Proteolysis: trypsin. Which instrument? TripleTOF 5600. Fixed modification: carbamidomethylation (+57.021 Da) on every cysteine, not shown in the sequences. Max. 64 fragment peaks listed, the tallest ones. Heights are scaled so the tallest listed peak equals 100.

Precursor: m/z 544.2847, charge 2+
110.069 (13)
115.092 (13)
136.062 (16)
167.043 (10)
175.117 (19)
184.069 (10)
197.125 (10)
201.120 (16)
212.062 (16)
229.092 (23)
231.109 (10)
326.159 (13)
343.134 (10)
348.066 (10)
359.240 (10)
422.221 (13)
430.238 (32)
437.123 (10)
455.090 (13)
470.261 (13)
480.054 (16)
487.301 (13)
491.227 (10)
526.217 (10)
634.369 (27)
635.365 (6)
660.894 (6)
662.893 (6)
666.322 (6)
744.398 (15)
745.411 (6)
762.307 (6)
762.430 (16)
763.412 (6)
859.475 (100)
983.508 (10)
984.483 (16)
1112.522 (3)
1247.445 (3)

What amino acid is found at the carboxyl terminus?
Arginine, symbol R.

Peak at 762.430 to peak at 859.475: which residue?
The gap equals 97.045 and corresponds to proline (P), which has a residue mass of 97.053.

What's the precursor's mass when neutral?
1086.555 Da, the result of (m/z minus 1.00728) times 2.

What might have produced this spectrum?
NNPQFQALR
P(correct): 0.99

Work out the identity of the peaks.
  175.117 y1
  229.092 b2
  359.240 y3
  430.238 y7^2
  487.301 y4
  634.369 y5
  745.411 y6-NH3
  762.430 y6
  859.475 y7

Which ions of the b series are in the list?
b2.